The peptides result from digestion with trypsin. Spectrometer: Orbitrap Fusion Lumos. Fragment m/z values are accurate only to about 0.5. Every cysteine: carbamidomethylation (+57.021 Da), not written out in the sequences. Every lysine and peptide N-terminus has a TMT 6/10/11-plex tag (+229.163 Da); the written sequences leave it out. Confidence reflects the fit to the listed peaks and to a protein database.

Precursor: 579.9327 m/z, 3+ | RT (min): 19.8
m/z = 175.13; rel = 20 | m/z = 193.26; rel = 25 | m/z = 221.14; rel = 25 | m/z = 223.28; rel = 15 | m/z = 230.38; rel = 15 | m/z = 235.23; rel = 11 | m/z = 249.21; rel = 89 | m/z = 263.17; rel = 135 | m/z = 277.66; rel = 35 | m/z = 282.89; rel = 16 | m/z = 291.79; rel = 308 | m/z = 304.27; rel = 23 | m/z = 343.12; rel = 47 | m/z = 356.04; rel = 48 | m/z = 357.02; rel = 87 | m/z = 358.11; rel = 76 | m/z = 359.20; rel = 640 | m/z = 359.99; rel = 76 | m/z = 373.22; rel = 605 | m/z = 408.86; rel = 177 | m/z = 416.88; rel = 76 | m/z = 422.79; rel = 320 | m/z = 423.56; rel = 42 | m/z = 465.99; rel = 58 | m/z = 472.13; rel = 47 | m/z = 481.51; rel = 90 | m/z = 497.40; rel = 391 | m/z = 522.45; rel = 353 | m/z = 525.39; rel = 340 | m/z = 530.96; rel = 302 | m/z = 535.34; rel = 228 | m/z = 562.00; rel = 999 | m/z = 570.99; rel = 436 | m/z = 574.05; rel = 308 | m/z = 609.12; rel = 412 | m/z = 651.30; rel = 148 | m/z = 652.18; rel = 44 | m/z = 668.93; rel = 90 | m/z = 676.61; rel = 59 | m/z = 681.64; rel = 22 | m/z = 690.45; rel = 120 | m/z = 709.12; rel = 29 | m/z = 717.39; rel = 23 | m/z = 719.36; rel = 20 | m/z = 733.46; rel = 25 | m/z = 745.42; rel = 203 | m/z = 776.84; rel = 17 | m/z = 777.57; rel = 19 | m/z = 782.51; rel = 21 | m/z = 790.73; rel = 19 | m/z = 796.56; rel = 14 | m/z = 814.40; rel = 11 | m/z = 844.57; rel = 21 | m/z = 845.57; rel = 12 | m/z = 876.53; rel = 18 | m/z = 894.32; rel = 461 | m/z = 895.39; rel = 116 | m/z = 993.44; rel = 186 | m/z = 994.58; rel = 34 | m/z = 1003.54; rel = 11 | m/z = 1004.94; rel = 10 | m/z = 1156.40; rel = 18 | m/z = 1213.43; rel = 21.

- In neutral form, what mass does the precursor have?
  Take the m/z, subtract 1.00728, multiply what remains by 3, and you get 1736.776 Da.

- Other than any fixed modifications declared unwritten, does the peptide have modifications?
  Yes, modified as follows: phosphorylation on Y7.

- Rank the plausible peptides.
  TGHGYVY(ph)EYPSR (confidence 99%)

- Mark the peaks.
  175.13,y1
263.17,b3^2+
291.79,b4^2+
359.20,y3
373.22,b5^2+
422.79,b6^2+
497.40,y7^2+ or a3
522.45,y4
525.39,b3
535.34,b7-H2O^2+
574.05,prec-H2O^3+
609.12,b8^2+
651.30,y5
652.18,y5 isotope
690.45,b9^2+
717.39,a5
745.42,b5
782.51,b11^2+
844.57,b6
845.57,b6 isotope
894.32,y6
895.39,y6 isotope
993.44,y7
994.58,y7 isotope
1213.43,y9

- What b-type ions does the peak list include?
  b3, b4, b5, b6, b8, b9 and b11.